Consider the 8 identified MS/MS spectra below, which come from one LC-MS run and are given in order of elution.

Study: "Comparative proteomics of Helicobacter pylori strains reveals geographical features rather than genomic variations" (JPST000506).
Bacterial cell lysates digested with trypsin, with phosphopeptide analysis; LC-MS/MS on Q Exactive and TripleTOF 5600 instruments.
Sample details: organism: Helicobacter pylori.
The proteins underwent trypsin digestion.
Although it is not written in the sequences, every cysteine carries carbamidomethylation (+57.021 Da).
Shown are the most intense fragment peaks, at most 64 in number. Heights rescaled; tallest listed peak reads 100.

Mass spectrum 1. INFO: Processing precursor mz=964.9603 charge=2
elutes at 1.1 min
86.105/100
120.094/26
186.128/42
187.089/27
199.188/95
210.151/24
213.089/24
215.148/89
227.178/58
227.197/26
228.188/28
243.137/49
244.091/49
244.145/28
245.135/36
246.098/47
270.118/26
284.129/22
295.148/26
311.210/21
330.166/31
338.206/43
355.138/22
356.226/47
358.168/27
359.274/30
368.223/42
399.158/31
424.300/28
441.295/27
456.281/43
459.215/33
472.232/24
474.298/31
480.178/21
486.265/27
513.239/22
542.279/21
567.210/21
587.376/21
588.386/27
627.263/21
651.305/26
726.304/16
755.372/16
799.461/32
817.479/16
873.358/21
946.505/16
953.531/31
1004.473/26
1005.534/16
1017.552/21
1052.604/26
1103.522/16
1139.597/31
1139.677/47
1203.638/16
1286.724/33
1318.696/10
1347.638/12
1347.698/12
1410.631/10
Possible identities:
#1 NMGEFFSVAM[+15.9949]PFVAPLR 90%
Labelled peaks: 246.098 (b2) | 368.223 (y3-NH3) | 456.281 (y4) | 726.304 (b6) | 799.461 (y7) | 946.505 (y8) | 953.531 (y9-CH4SO) | 1017.552 (y9) | 1052.604 (y10-CH4SO) | 1203.638 (y11) | 1286.724 (y12-CH4SO)

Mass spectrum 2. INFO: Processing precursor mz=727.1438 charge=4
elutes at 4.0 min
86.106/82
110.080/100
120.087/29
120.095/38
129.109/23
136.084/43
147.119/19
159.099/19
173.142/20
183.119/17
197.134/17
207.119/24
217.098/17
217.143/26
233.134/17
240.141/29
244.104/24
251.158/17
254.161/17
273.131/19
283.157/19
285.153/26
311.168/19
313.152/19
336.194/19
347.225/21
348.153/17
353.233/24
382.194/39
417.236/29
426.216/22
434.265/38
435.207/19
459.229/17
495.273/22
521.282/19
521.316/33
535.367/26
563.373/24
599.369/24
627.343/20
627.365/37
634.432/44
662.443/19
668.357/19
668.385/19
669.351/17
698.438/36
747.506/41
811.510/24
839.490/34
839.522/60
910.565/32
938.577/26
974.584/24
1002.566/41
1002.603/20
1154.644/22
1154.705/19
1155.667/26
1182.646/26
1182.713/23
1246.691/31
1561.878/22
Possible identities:
#1 M[+15.9949]LRPLVIYPFHLGVTEAGNLFSSSIK 90%
Labelled peaks: 233.134 (a2) | 347.225 (y3) | 353.233 (b3-CH4SO) | 417.236 (b3) | 434.265 (y4) | 521.282 (y5) | 563.373 (b5-CH4SO) | 599.369 (a5) | 627.343 (y12++) | 627.365 (b5) | 668.357 (y6) | 669.351 (y6 13C) | 811.510 (a7) | 839.522 (b7) | 938.577 (b8-CH4SO) | 974.584 (a8) | 1002.566 (b8) | 1182.713 (b10-CH4SO) | 1246.691 (b10)

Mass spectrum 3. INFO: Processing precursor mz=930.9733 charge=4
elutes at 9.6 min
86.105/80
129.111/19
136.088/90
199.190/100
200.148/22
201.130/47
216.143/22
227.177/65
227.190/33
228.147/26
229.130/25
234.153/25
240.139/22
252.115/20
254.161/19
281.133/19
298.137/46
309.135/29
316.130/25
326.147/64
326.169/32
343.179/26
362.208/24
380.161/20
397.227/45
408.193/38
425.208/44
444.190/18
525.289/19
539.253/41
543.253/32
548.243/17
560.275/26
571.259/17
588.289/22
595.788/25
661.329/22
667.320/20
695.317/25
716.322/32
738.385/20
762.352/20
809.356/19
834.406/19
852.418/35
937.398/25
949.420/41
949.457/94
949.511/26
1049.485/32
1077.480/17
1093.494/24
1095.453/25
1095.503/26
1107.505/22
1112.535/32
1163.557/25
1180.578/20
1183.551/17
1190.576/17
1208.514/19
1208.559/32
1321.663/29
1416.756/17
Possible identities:
#1 LILPSMIEHDQGTIINLGSIAGTYAYPGGNVYGASK 90%
Labelled peaks: 216.143 (y2-H2O) | 227.177 (b2) | 234.153 (y2) | 362.208 (y4) | 548.243 (y11-NH3++) | 738.385 (y7) | 834.406 (y9-H2O) | 852.418 (y9) | 949.457 (y10) | 1095.503 (y32+++) | 1112.535 (y11) | 1183.551 (y12)

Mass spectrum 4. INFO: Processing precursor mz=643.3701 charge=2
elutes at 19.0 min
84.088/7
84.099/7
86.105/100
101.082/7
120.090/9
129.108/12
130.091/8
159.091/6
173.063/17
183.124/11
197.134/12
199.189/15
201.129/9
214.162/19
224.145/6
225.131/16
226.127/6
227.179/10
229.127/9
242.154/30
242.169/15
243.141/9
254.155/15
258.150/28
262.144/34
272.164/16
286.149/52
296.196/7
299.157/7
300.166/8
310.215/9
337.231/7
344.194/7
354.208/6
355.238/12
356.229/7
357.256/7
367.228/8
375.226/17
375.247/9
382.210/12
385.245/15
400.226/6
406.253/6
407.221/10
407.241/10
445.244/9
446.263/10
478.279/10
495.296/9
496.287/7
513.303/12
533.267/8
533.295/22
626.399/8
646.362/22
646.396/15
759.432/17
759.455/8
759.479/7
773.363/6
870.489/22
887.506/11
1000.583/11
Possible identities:
#1 DGLIQLISAIDK 99%
Labelled peaks: 130.091 (y1-NH3) | 254.155 (ISA-H2O internal) | 258.150 (a3) | 262.144 (y2) | 272.164 (ISA internal) | 286.149 (b3) | 355.238 (LIQ internal) | 375.226 (y3) | 385.245 (LISA internal) | 446.263 (y4) | 533.295 (y5) | 646.362 (y6) | 759.455 (y7) | 870.489 (y8-NH3) | 887.506 (y8) | 1000.583 (y9)

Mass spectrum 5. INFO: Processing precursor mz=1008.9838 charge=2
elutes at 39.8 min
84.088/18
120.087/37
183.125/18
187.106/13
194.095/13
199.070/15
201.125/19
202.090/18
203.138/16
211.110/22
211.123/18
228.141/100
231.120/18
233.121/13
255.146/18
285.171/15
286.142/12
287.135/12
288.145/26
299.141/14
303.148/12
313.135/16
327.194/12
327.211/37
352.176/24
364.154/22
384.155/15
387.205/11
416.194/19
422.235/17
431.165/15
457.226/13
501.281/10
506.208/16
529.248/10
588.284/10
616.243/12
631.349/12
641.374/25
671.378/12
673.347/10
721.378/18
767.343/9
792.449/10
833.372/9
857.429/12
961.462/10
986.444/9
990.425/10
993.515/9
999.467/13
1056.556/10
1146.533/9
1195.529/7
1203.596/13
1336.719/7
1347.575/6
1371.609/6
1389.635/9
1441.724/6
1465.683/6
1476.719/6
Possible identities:
#1 VQVMGIDAGGTMTDTFFVK 90%
Labelled peaks: 211.110 (b2-NH3) | 228.141 (b2) | 286.142 (GID internal) | 287.135 (AGGT internal) | 288.145 (VMG internal) | 327.211 (b3) | 364.154 (DTF internal) | 641.374 (y5) | 857.429 (y7) | 1146.533 (y10) | 1203.596 (y11) | 1371.609 (y13-H2O) | 1389.635 (y13)

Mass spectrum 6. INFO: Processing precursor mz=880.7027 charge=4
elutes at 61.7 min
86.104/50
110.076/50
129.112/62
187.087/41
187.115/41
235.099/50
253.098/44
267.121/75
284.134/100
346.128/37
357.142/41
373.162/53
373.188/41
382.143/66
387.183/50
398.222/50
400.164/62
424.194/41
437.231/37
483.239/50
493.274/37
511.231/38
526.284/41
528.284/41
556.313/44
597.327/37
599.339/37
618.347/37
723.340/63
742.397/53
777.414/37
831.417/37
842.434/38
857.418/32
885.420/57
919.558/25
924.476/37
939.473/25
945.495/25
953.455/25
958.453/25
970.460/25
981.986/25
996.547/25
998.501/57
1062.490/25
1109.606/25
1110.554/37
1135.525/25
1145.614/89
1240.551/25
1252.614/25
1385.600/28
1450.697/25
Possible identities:
#1 DSVALDHFLIEHGINSVDIEGIGKNDLMNLLK 90%
Labelled peaks: 284.134 (b3-H2O) | 373.162 (b4) | 398.222 (HFL internal) | 400.164 (DHF internal) | 493.274 (LIEH internal) | 556.313 (b10++) | 618.347 (y5) | 831.417 (b15++) | 857.418 (a8) | 885.420 (b8) | 924.476 (b17++) | 981.986 (b18++) | 998.501 (b9) | 1145.614 (y10)

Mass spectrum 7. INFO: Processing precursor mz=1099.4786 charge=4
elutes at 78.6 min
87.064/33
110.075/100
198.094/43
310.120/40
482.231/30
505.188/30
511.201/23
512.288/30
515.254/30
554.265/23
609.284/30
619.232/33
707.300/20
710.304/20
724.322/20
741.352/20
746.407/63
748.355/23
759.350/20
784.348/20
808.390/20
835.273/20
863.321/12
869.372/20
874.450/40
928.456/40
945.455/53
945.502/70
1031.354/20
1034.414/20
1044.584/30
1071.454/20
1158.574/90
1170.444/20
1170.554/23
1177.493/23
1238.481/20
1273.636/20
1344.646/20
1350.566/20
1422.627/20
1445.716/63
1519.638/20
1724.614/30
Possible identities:
#1 MGNANMIDSMIHDGLWDAFNDYHMGITADNVAQAYHISR 90%
Labelled peaks: 512.288 (y4) | 619.232 (b6) | 707.300 (b13-NH3++) | 746.407 (y6) | 759.350 (y20+++) | 808.390 (y15++) | 874.450 (y7) | 928.456 (y8-NH3) | 945.502 (y8) | 1044.584 (y9) | 1158.574 (y10) | 1273.636 (y11) | 1344.646 (y12) | 1445.716 (y13)

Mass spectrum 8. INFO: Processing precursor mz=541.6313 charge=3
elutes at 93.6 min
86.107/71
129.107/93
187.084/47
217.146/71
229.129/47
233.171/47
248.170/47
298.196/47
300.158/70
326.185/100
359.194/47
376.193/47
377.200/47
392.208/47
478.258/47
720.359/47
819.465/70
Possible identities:
#1 LMFLDALVEITETK 90%
Labelled peaks: 129.107 (y1-H2O) | 217.146 (a2) | 248.170 (y2) | 300.158 (LDA internal) | 359.194 (y3-H2O) | 376.193 (FLD internal) | 377.200 (y3) | 392.208 (b3) | 478.258 (y4) | 720.359 (y6) | 819.465 (y7)